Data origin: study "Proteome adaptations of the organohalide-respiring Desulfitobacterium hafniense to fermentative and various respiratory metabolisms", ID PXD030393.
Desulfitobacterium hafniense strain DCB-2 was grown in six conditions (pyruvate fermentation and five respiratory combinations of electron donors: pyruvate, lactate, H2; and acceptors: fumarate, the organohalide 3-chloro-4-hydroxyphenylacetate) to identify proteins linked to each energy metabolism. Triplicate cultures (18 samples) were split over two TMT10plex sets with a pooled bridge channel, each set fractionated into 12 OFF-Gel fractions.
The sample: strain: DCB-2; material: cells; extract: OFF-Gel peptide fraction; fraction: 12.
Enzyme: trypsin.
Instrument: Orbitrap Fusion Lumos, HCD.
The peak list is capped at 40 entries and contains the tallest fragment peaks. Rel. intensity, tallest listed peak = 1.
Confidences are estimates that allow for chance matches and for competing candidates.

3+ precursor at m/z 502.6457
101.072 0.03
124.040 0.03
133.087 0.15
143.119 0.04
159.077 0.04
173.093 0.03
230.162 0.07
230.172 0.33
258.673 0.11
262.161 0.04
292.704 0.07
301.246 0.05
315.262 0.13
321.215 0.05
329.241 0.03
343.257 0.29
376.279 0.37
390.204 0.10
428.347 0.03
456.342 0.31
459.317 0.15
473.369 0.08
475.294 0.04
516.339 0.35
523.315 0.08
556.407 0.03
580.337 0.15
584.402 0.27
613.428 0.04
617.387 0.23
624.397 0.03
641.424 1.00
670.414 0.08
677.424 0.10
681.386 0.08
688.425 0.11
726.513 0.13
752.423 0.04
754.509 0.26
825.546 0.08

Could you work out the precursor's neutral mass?
By the relation M = (m/z − 1.00728) × 3, M is 1504.915 Da.

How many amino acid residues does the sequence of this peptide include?
It contains 10 residues.

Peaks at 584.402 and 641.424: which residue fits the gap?
Spacing 57.022 -> glycine (G), residue mass 57.021.

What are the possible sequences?
[+229.1629]-IIQGLATGM[+15.9949]K[+229.1629]
Conf.: firm, 99%

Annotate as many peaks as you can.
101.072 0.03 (imm(Q))
124.040 0.03 (unassigned)
133.087 0.15 (unassigned)
143.119 0.04 (unassigned)
159.077 0.04 (int. TG)
173.093 0.03 (int. AT)
230.162 0.07 (y2-64^2)
230.172 0.33 (cleaved tag)
258.673 0.11 (unassigned)
262.161 0.04 (y2^2)
292.704 0.07 (unassigned)
301.246 0.05 (unassigned)
315.262 0.13 (a1)
321.215 0.05 (unassigned)
329.241 0.03 (unassigned)
343.257 0.29 (b1)
376.279 0.37 (y1)
390.204 0.10 (unassigned)
428.347 0.03 (a2)
456.342 0.31 (b2)
459.317 0.15 (y2-64)
473.369 0.08 (unassigned)
475.294 0.04 (unassigned)
516.339 0.35 (y3-64)
523.315 0.08 (y2)
556.407 0.03 (a3)
580.337 0.15 (y3)
584.402 0.27 (b3)
613.428 0.04 (a4)
617.387 0.23 (y4-64)
624.397 0.03 (b4-17)
641.424 1.00 (b4)
670.414 0.08 (unassigned)
677.424 0.10 (unassigned)
681.386 0.08 (y4)
688.425 0.11 (y5-64)
726.513 0.13 (a5)
752.423 0.04 (y5)
754.509 0.26 (b5)
825.546 0.08 (b6)

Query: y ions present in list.
y1, y2, y3, y4 and y5.

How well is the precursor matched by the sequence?
Compared with the calculated m/z (502.6424), the error amounts to +6.6 ppm.